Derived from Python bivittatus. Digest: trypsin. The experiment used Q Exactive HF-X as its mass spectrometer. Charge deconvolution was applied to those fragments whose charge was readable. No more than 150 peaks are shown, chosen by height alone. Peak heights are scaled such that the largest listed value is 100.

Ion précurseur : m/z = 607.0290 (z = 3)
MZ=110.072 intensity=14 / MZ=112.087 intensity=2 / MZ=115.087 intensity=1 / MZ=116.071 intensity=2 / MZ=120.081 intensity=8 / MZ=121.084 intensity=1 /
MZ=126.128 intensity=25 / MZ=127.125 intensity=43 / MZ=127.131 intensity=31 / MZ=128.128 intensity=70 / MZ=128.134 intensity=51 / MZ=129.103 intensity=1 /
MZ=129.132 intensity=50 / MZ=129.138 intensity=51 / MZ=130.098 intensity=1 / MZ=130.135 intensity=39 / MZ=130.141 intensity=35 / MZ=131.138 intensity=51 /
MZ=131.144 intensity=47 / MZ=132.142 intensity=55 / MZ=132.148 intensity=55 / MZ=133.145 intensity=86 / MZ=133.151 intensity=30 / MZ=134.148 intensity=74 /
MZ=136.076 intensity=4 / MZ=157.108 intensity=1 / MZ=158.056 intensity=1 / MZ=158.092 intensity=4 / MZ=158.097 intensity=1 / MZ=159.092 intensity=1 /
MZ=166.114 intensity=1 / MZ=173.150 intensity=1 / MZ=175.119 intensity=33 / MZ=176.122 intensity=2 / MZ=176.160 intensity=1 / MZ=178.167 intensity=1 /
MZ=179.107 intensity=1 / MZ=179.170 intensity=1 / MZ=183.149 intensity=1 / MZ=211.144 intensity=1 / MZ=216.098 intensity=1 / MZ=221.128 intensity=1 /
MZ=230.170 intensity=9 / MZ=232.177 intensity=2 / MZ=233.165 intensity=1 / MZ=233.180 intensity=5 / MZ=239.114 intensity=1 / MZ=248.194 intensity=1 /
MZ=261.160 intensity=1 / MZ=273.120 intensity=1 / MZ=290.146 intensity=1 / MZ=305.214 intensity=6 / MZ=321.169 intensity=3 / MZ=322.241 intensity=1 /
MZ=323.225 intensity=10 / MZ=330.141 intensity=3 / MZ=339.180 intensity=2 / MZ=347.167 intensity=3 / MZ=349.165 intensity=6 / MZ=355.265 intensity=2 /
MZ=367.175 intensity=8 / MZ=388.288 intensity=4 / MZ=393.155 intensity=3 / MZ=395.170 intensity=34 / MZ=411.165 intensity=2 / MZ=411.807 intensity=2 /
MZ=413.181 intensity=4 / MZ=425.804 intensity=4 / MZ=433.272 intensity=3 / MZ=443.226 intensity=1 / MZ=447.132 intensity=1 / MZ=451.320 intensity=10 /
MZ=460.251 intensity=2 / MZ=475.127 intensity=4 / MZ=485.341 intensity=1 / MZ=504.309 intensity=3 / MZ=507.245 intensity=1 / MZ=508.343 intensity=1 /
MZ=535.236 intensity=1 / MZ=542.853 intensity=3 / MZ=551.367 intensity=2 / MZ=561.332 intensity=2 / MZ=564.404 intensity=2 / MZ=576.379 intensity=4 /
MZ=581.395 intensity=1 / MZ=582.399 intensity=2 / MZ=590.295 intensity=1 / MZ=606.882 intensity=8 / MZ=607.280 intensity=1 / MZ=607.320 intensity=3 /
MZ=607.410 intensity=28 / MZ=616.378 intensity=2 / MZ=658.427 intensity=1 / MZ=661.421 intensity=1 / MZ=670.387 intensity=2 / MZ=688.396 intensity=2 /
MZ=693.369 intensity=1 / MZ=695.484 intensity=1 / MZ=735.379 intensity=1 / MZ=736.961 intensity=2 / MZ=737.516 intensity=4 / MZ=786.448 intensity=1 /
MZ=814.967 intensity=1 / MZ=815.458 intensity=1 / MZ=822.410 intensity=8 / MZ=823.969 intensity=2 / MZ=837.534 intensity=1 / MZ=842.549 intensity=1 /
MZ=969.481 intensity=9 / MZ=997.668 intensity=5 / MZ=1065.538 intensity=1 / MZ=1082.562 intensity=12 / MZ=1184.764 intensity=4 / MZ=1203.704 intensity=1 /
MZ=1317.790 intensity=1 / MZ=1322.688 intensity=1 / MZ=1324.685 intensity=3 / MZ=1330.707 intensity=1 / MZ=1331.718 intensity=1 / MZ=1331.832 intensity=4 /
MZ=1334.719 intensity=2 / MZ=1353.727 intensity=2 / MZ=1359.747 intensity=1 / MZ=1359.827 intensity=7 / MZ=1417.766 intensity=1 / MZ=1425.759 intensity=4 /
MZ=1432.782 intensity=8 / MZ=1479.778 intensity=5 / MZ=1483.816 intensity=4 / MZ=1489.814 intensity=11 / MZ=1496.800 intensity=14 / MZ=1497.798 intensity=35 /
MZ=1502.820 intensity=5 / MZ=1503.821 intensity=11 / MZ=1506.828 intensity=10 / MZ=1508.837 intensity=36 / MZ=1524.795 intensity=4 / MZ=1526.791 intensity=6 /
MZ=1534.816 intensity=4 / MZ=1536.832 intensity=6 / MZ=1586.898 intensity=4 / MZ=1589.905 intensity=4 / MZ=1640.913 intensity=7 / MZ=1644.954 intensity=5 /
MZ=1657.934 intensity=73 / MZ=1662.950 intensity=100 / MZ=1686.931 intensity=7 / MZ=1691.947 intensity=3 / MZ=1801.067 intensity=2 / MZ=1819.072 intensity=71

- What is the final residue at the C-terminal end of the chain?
  Arginine, i.e. R.

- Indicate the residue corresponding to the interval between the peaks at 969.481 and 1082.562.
  A difference of 113.081 is observed; it matches leucine or isoleucine (L/I), residue mass 113.084.

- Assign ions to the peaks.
  112.087 is imm R-NH3 | 120.081 is imm F | 121.084 is imm F+i | 126.128 is reporter | 127.125 is reporter | 127.131 is reporter | 128.128 is reporter | 128.134 is reporter | 129.132 is reporter | 129.138 is reporter | 130.135 is reporter | 130.141 is reporter | 131.138 is reporter | 131.144 is reporter | 132.142 is reporter | 132.148 is reporter | 133.145 is reporter | 133.151 is reporter | 134.148 is reporter | 157.108 is y1-H2O | 158.092 is y1-NH3 | 175.119 is y1 | 176.122 is y1+i | 273.120 is y2-NH3 | 290.146 is y2 | 305.214 is tag ion | 330.141 is y3-NH3 | 347.167 is y3 | 425.804 is b2²⁺ | 443.226 is y4-NH3 | 460.251 is y4 | 542.853 is b4²⁺ | 590.295 is y5-NH3 | 735.379 is y6 | 736.961 is b7²⁺ | 737.516 is b1 | 822.410 is y7 | 969.481 is y8 | 997.668 is b3 | 1065.538 is y9-NH3 | 1082.562 is y9 | 1331.832 is a6 | 1359.827 is b6 | 1644.954 is b9 | 1819.072 is prec

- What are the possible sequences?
  [+304.2071]-K[+304.2071]LFSQFLGDR, 99%

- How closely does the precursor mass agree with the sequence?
  +0.1 ppm, based on a calculated m/z of 607.0289.

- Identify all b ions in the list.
  b1, b2, b3, b4, b6, b7 and b9.

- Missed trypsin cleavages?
  Missed sites: 1, after K1.

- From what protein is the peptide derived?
  Glutathione S-transferase (LOC103068242, A0A9F2QBV2), residues 134 to 143.